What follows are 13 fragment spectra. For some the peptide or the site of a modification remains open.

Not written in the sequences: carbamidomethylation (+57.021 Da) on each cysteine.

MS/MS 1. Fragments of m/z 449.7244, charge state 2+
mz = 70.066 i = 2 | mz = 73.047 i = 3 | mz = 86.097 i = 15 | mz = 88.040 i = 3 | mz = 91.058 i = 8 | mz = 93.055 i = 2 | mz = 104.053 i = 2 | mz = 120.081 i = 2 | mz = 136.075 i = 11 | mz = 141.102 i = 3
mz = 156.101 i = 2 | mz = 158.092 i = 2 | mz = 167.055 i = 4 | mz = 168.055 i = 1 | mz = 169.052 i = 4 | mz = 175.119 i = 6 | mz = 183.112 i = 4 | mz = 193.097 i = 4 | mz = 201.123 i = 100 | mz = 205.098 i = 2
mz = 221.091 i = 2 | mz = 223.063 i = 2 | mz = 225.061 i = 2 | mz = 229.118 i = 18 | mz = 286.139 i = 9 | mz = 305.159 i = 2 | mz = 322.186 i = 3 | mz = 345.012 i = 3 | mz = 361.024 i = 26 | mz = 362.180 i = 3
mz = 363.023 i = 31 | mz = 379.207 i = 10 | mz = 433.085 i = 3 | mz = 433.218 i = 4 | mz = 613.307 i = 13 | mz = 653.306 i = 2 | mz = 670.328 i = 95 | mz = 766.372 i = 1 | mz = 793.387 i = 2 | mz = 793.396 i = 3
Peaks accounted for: 175.12 -> y1+; 322.19 -> y2+; 379.21 -> y3+; 613.31 -> y5+; 670.33 -> y6+; 229.12 -> b2+; 286.14 -> b3+; 158.09 -> y1-NH3+; 305.16 -> y2-NH3+; 362.18 -> y3-NH3+; 433.22 -> y4-NH3+; 653.31 -> y6-NH3+; 88.04 -> a1+; 201.12 -> a2+; 193.10 -> GY-CO internal; 205.10 -> GF internal; 221.09 -> GY internal; 86.10 -> imm. L/I; 120.08 -> imm. F; 136.08 -> imm. Y
Proposed sequence: DLGYAGFR, likely, 80%; something else, unlikely, 20%

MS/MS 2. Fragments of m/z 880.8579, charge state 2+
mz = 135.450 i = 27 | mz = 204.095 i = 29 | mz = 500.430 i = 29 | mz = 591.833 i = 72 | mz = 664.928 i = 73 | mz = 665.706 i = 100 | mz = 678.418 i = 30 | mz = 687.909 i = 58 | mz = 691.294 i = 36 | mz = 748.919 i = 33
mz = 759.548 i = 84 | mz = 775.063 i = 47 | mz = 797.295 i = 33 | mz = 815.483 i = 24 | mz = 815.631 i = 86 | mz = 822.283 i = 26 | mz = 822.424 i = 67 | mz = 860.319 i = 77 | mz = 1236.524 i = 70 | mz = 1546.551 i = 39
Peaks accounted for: none made
Proposed sequence: no reliable match

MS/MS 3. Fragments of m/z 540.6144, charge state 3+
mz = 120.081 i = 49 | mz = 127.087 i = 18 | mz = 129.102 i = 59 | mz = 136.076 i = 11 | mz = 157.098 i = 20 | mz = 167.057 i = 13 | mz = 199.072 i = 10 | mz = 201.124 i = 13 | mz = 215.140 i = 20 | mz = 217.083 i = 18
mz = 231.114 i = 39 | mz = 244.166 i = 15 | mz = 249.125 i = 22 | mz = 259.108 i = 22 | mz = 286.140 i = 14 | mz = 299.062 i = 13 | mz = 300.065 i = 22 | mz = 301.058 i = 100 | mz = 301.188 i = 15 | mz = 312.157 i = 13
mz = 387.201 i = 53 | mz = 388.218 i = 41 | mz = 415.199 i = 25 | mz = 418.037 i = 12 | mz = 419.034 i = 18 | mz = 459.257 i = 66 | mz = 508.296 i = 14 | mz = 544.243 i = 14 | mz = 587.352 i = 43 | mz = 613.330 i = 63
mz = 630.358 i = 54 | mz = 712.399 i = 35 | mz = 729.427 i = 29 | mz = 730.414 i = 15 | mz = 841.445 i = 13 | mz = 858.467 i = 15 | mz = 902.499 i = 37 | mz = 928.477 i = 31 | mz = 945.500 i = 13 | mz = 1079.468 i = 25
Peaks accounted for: none made
Proposed sequence: none found

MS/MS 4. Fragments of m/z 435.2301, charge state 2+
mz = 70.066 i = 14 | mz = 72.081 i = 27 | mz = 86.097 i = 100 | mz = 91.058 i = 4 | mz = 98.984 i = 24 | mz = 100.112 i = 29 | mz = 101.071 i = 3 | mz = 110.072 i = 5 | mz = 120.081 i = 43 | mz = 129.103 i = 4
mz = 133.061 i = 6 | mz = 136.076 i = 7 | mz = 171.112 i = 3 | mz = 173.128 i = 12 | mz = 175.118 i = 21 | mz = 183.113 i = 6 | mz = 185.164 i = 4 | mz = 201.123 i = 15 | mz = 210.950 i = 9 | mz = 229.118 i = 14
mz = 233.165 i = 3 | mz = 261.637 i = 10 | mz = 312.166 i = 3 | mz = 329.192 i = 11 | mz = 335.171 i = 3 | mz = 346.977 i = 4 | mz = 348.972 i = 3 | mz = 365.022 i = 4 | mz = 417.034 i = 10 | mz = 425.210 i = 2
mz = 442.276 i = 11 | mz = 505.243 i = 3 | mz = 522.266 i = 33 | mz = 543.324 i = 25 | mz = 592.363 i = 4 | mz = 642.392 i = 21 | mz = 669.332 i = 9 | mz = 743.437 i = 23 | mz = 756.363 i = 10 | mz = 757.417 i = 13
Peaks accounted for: 175.12 -> y1+; 425.21 -> y3+; 522.27 -> y4+; 261.64 -> y4++; 669.33 -> y5+; 335.17 -> y5++; 756.36 -> y6+; 201.12 -> b2+; 505.24 -> y4-NH3+; 183.11 -> b2-H2O+; 173.13 -> a2+; 70.07 -> imm. P; 86.10 -> imm. L/I; 120.08 -> imm. F; 136.08 -> imm. Y
Proposed sequence: LSFPYSR, probable, 85%; something else, unlikely, 15%
PTMs: none; Calculated monoisotopic mass: 868.4443 Da; Mass error: +1.5 ppm; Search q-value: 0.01; Order not shown by the fragments: Y5-S6

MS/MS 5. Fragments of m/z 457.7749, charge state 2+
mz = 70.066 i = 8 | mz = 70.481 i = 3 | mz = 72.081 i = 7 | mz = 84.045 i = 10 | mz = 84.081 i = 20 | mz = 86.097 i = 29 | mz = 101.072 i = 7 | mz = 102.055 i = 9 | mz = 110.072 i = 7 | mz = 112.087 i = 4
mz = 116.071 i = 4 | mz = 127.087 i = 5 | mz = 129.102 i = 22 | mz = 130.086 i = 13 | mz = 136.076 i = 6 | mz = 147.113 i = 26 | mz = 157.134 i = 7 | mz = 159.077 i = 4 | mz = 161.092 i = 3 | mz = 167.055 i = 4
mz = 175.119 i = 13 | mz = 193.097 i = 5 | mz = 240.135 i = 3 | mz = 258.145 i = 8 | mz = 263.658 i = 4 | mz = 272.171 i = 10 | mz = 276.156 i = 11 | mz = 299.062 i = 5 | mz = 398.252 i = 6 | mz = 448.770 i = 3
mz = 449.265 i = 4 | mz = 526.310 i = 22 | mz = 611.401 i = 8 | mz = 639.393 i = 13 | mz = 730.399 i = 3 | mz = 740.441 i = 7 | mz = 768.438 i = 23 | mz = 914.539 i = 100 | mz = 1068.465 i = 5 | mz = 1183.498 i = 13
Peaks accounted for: 147.11 -> y1+; 276.16 -> y2+; 398.25 -> b3+; 526.31 -> b4+; 263.66 -> b4++; 639.39 -> b5+; 768.44 -> b6+; 129.10 -> y1-H2O+; 130.09 -> y1-NH3+; 258.15 -> y2-H2O+; 611.40 -> a5+; 740.44 -> a6+; 448.77 -> p-H2O++; 449.27 -> p-NH3++; 914.54 -> p+; 84.05 -> imm. E-H2O; 84.08 -> imm. K-NH3; 86.10 -> imm. L/I; 101.07 -> imm. Q; 102.06 -> imm. E; 112.09 -> imm. R-NH3
Proposed sequence: RLQQLEK, likely, 65%; something else, unlikely, 35%

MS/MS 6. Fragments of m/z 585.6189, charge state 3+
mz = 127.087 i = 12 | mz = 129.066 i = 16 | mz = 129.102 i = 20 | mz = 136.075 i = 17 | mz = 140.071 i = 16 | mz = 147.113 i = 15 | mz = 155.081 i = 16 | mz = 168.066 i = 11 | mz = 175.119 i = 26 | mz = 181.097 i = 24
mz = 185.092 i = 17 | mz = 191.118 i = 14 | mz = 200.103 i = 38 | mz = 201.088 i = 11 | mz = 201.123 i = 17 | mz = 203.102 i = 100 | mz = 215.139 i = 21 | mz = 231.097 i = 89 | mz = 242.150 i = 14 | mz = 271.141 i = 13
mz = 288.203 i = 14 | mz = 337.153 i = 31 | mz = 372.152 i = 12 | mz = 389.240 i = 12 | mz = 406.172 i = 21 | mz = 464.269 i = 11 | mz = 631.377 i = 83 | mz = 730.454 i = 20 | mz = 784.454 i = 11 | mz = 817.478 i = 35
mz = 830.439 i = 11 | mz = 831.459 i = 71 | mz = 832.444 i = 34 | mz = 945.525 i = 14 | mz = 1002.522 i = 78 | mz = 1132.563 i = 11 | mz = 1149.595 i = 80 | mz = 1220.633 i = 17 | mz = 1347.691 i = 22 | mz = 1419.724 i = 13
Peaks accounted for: none made
Proposed sequence: not identified

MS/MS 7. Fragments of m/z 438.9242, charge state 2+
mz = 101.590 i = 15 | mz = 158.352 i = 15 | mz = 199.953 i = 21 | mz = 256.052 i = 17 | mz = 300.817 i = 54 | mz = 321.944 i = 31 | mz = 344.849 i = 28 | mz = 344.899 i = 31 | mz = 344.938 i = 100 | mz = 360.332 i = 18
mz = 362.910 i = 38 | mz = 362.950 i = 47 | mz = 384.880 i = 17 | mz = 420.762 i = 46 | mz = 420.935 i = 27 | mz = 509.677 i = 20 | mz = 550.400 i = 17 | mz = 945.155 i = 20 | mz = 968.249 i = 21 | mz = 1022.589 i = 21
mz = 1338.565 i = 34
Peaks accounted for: none made
Proposed sequence: no confident match

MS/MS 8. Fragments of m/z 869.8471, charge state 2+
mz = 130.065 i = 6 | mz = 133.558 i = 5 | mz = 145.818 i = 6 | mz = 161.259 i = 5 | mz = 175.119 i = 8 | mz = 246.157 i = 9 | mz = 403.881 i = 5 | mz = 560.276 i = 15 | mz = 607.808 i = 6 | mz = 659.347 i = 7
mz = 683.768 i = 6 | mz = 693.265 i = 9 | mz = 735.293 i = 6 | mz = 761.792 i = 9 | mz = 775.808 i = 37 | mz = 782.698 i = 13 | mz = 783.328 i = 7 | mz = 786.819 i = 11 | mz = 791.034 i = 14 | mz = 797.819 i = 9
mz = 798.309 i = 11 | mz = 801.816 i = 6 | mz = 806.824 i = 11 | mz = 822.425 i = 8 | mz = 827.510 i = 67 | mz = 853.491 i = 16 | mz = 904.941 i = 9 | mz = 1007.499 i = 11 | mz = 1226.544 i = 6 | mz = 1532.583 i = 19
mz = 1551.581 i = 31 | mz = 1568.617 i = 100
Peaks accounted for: none made
Proposed sequence: unknown

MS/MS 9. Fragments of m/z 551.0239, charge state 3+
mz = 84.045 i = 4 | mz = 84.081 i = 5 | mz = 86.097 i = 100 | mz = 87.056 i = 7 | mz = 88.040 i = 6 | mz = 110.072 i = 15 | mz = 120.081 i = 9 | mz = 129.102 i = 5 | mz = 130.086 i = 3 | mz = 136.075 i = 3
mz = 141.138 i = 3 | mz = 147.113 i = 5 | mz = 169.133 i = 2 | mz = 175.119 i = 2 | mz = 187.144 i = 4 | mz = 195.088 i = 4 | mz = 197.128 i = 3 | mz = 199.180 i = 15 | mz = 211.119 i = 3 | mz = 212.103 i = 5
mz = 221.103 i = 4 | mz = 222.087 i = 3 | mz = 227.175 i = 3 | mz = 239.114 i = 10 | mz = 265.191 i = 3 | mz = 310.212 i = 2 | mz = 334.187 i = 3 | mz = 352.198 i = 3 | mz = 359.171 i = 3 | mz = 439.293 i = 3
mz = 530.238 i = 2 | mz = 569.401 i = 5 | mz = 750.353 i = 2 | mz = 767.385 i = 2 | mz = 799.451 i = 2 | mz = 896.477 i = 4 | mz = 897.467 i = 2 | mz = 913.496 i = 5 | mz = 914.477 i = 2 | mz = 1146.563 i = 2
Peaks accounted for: none made
Proposed sequence: unassigned

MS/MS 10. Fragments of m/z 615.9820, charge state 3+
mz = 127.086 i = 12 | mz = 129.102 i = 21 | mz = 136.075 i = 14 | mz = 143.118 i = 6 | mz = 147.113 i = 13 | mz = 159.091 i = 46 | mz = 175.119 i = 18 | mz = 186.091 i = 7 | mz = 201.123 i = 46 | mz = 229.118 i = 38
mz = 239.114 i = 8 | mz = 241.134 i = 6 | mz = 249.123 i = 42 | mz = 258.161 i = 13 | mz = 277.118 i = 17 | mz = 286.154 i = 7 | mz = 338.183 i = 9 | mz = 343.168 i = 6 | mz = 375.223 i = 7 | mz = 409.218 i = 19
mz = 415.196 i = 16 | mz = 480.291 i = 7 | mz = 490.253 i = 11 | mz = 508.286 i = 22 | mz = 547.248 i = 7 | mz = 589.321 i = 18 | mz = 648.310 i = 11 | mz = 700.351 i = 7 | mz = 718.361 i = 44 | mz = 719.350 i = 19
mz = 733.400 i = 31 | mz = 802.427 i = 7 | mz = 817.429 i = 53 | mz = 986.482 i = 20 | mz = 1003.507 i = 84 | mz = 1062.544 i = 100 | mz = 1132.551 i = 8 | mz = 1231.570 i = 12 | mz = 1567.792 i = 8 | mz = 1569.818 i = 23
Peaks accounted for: 147.11 -> y1+; 802.43 -> y7+; 1062.54 -> y9+; 1569.82 -> y14+; 277.12 -> b2+; 343.17 -> b6++; 129.10 -> y1-H2O+; 249.12 -> a2+; 338.18 -> THV internal; 409.22 -> GITH internal; 136.08 -> imm. Y
Proposed sequence: FEGITHVPYNDLEALK, likely, 80%; something else, unlikely, 20%

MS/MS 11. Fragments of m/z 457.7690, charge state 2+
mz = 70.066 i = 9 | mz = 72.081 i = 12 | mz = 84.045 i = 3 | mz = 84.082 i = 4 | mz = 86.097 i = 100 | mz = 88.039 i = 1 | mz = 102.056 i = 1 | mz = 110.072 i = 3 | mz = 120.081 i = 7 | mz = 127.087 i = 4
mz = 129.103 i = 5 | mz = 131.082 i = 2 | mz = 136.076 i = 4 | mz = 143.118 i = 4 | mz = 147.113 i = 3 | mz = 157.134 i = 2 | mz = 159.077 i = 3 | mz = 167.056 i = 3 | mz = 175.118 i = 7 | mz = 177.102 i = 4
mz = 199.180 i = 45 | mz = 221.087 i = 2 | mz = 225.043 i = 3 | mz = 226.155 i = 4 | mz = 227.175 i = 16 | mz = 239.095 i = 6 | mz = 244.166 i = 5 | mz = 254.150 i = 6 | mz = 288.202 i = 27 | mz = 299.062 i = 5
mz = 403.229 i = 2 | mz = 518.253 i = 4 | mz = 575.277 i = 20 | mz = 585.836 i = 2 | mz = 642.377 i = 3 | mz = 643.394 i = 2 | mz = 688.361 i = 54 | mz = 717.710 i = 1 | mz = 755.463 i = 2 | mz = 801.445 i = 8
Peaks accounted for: 175.12 -> y1+; 288.20 -> y2+; 403.23 -> y3+; 518.25 -> y4+; 575.28 -> y5+; 688.36 -> y6+; 801.45 -> y7+; 227.18 -> b2+; 199.18 -> a2+; 86.10 -> imm. L/I; 88.04 -> imm. D
Proposed sequence: LLLGDDLR, confident, 99%
PTMs: none; Calculated monoisotopic mass: 913.5233 Da; Mass error: +0.2 ppm; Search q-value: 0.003; Protein match: Pyridoxal kinase PdxY (pdxY, Q9HT57); Organism: Pseudomonas aeruginosa; Order not shown by the fragments: none

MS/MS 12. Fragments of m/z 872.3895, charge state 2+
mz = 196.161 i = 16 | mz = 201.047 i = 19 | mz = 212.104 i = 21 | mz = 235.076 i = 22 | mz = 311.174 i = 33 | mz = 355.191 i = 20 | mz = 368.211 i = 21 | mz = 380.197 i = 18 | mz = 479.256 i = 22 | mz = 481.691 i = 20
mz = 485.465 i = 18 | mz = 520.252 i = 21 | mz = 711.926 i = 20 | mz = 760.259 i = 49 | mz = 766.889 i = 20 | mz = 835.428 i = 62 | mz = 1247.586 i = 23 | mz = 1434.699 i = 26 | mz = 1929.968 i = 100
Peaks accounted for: none made
Proposed sequence: no confident match

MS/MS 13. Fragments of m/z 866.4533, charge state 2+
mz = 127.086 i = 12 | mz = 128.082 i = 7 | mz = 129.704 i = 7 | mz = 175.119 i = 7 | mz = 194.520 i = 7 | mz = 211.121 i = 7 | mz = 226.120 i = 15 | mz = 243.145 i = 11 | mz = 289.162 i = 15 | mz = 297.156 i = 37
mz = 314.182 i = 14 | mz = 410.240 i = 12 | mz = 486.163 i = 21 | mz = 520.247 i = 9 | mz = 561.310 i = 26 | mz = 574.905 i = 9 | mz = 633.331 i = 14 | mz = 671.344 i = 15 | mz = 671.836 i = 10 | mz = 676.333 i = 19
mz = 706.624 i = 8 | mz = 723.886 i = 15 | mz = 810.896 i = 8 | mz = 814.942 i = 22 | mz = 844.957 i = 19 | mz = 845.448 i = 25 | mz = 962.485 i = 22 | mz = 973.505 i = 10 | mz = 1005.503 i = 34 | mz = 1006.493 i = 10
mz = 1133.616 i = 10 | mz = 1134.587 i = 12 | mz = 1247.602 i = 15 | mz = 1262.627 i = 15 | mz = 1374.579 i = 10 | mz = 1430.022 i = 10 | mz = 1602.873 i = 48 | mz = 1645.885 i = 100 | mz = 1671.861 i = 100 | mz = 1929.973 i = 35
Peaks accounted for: none made
Proposed sequence: not identified

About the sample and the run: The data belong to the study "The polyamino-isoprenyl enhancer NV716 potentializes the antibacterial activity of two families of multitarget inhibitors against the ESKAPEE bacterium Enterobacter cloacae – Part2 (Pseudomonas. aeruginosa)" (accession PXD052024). The sample is from Pseudomonas aeruginosa BWHPSA046. The enzyme used for digestion was trypsin. Instrument | Q Exactive Plus. Peaks come from MaxQuant's processed lists, in which most multiply charged fragments are given as 1+.